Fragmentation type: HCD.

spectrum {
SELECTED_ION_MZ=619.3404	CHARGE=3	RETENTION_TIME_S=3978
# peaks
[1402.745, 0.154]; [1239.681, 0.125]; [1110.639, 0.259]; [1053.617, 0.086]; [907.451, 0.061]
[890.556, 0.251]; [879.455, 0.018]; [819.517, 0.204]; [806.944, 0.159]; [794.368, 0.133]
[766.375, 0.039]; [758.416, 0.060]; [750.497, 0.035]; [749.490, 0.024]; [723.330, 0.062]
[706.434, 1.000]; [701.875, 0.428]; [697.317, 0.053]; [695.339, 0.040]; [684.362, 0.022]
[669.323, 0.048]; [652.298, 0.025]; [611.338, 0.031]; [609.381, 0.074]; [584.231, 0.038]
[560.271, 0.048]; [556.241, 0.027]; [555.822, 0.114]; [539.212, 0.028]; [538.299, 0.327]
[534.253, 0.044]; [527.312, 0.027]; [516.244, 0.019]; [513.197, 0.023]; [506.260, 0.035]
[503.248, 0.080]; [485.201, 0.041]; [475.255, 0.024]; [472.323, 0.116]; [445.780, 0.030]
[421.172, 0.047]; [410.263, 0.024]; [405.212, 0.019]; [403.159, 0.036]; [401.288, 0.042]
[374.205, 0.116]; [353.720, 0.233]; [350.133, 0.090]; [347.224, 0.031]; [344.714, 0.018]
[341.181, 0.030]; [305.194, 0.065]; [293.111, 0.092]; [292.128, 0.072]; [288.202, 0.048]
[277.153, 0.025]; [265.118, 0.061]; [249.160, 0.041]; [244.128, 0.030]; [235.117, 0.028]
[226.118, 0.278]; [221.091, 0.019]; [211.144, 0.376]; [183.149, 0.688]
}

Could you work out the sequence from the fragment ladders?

Taking the precursor at m/z 619.3404 with its charge of 3+, we get a neutral mass of 1854.999 Da.

Reading the y ions from the C-terminus, with water plus a proton (19.018) as the start:
y2 288.202: +269.184 = tentatively L/I + R, order unknown
y3 401.288: +113.086 = L/I
y4 472.323: +71.035 = A
y5 609.381: +137.058 = H
y6 706.434: +97.053 = P
y7 819.517: +113.083 = L/I
y8 890.556: +71.039 = A
y9 1053.617: +163.061 = Y
y10 1110.639: +57.022 = G
y11 1239.681: +129.042 = E
y12 1402.745: +163.064 = Y
End of the y ladder to MH+: 453.26 = a gap of unknown composition

b series, read from the N-terminus, starting from a proton (1.007):
b2 244.128: +243.121 = tentatively D + K, or G + W, or R + S, order unknown
b3 341.181: +97.053 = P

Given the precursor mass, the b ion at 341.181 and the y ion at 1402.745 break bonds that are 113.09 apart: L/I

Combined: [243.121]PLYEGYALPHAL[269.184]. These steps give only the mass of each gap. L = Leu or Ile.

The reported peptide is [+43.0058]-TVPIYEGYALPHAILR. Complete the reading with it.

Gap 243.121 -> [+43.0058]-TV (243.122)
Gap 269.184 -> LR (269.185)
Peptide mass: 1854.999 Da (calculated).

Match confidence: 99%
Identified fragments:
288.202,y2 +LR
401.288,y3 +I
472.323,y4 +A
609.381,y5 +H
305.194,y5(2+)
706.434,y6 +P
353.720,y6(2+)
819.517,y7 +L
410.263,y7(2+)
890.556,y8 +A
445.780,y8(2+)
1053.617,y9 +Y
527.312,y9(2+)
1110.639,y10 +G
555.822,y10(2+)
1239.681,y11 +E
1402.745,y12 +Y
701.875,y12(2+)
758.416,y13(2+) +I
806.944,y14(2+) +P
538.299,y14(3+)
244.128,b2 +[+43.0058]-TV
341.181,b3 +P
611.338,y11-H2O(2+)
226.118,b2-H2O
183.149,PI-CO internal
211.144,PI internal
221.091,GY internal
235.117,PH internal
249.160,IY-CO internal
265.118,YE-CO internal
277.153,IY internal
292.128,GYA internal
293.111,YE internal
350.133,YEG internal
374.205,PIY internal
405.212,GYAL internal
421.172,EGYA internal
503.248,PIYE internal
513.197,YEGY internal
560.271,PIYEG internal
723.330,PIYEGY internal